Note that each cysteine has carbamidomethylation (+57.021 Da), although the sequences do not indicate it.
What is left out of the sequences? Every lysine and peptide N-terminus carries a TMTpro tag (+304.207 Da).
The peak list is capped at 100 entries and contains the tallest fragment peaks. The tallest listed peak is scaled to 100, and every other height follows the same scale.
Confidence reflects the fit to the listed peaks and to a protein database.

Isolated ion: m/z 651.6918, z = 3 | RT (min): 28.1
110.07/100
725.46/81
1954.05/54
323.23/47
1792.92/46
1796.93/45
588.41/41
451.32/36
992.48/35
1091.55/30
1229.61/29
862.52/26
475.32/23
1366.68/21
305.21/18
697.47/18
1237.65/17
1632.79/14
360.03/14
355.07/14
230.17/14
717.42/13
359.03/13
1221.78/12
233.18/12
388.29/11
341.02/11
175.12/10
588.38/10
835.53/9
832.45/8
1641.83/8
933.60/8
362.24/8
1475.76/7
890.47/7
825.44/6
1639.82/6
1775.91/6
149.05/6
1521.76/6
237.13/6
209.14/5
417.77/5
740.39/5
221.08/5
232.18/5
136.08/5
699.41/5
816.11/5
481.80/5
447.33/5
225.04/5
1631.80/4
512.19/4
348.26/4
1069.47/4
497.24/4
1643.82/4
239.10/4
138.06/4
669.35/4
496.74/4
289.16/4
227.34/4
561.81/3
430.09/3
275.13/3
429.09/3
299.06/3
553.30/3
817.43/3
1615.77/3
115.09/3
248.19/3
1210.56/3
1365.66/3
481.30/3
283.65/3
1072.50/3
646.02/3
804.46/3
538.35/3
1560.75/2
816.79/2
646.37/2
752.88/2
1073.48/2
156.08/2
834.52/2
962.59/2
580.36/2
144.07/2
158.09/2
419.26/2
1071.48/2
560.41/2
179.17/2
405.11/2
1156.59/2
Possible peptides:
#1 GIIHHVCDEHK, 99%
Chemical formula: C73[13C]14H139N21[15N]4O23S | Calculated monoisotopic mass: 1952.0547 Da | Precursor mass error: -0.6 ppm | Cleavages seen: 10 of 10 | Protein match: DEP domain containing MTOR-interacting protein (Deptor, F1M8Y4) | Protein's organism: Rattus norvegicus
Labelled peaks: Imm-H 110.07; tag ion 305.21; b1 362.24; CDE internal 405.11; a2 447.33; y1 451.32; b2 475.32; b6^2+ 481.30; y5^2+ 496.74; y5^2+ M+1 497.24; HVCD internal 512.19; a3 560.41; y2 588.38; b3 588.41; precursor-17^3+ 646.02; a4 697.47; y3-18 699.41; y3 717.42; b4 725.46; y4 832.45; a5 834.52; b5 862.52; y5 992.48; y6 1091.55; y8 1365.66

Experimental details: Sample organism: Rattus norvegicus. The sample: material: hippocampus; time: aged (70 weeks old at start); tmt mix: ethanol gavage and water gavage rats; fraction: 2. Proteins were proteolysed with trypsin. Acquired on Q Exactive HF.